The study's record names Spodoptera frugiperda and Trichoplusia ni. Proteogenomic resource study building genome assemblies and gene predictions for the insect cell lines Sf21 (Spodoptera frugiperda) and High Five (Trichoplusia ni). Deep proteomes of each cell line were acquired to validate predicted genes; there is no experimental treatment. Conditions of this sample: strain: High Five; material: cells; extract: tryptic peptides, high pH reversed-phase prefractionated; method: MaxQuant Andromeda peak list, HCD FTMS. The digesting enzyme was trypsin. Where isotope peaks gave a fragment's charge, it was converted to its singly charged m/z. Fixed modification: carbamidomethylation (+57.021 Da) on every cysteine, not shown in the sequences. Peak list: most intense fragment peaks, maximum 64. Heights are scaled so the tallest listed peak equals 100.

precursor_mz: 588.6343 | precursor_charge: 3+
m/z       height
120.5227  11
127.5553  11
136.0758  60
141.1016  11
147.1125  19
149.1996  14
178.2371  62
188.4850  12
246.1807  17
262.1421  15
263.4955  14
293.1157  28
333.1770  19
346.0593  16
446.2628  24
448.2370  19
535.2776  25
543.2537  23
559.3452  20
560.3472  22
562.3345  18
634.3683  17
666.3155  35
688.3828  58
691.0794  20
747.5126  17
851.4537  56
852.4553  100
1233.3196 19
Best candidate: LWNEIVTELMSSDVK
How sure: 90%
Alternatives: none
Modified residues: none
Monoisotopic mass: 1762.8811 Da
Matched intensity: 18%
Protein: Uncharacterized protein LOC113506878 (LOC113506878, A0A7E5WZA2)
Taxon: Trichoplusia ni
Precursor neutral mass: 1762.881 Da
Interpreted peaks:
y1	147.1125
y2	246.1807
y4	448.2370
y5	535.2776
b4	543.2537
y6	666.3155